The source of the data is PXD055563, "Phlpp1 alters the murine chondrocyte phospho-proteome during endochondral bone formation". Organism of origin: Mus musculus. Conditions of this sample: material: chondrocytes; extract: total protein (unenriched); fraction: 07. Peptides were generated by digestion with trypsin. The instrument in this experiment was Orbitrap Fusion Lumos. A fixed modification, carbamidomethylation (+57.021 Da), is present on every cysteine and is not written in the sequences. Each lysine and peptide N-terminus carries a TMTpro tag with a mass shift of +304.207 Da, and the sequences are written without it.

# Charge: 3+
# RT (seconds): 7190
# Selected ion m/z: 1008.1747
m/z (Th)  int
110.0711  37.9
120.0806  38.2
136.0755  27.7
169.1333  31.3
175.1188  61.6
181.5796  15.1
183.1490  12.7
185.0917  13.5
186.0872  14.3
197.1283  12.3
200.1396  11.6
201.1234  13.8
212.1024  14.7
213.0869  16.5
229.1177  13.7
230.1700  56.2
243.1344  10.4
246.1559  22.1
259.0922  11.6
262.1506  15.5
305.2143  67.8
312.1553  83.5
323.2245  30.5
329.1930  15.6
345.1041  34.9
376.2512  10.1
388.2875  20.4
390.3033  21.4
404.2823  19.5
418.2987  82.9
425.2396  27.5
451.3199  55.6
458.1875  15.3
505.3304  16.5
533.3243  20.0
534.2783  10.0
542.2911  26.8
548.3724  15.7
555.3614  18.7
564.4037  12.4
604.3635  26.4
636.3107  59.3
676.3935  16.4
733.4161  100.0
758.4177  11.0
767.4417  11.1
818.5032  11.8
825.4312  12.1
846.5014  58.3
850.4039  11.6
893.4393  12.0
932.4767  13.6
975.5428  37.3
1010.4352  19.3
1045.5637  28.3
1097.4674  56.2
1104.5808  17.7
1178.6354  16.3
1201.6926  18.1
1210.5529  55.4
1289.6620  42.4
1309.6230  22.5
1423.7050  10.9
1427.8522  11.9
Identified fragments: 175.12 -> y1 +R | 246.16 -> y2 +A | 636.31 -> y5 +NFE | 850.40 -> y7 +VD | 1010.44 -> y8 +C | 1097.47 -> y9 +S | 1210.55 -> y10 +L | 1309.62 -> y11 +V | 418.30 -> b1 +I | 505.33 -> b2 +S | 676.39 -> b4 +NG | 733.42 -> b5 +G | 846.50 -> b6 +L | 975.54 -> b7 +E | 1104.58 -> b8 +E | 1289.66 -> b10 +GQ | 390.30 -> a1 | 818.50 -> a6 | 169.13 -> int(PV-CO) | 186.09 -> int(GQ) | 197.13 -> int(PV) | 201.12 -> int(LS) | 229.12 -> int(DL) | 243.13 -> int(LE) | 259.09 -> int(EE) | 312.16 -> int(PVD) | 425.24 -> int(PVDL) | 120.08 -> immonium F | 305.21 -> tag ion
Candidates, best first:
1. ISNGGLEEGQPVDLVLSCVDNFEAR: 99%
Elemental formula: C123[13C]7H209N33[15N]2O45S
Theoretical neutral mass: 3021.5038 Da
Precursor mass error: -0.5 ppm
Explained intensity: 60%
Bonds covered: 16 of 24
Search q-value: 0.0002
Species: Mus musculus
Residues whose order the peaks leave open: N3-G4, G9-Q10, P11-L14, V19-D20, N21-E23